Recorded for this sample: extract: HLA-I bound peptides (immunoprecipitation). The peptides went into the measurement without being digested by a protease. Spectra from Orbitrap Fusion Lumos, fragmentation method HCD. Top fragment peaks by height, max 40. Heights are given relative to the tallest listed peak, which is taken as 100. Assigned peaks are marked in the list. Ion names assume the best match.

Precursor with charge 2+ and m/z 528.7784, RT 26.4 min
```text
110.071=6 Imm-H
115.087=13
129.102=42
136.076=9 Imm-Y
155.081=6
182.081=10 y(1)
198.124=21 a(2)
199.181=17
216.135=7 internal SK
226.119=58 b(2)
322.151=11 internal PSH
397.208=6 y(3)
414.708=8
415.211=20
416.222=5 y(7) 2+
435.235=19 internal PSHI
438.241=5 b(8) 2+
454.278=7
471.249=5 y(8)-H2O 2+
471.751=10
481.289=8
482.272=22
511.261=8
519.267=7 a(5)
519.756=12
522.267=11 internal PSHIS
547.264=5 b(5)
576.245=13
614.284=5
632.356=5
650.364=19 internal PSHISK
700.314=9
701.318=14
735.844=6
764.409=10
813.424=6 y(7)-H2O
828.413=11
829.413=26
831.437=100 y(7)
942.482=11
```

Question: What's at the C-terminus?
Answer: It is tyrosine (Y).

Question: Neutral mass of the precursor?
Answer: 1055.542 Da, the result of (m/z minus 1.00728) times 2.

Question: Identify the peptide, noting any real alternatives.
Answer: PQPSHISKY, 99%

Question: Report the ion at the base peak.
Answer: That peak, m/z 831.437, is y(7): the last 7 residues (PSHISKY), charge 1+.

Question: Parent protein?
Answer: Fibronectin (FN1, P02751), residues 633 to 641.

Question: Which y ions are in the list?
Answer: y1, y3 and y7.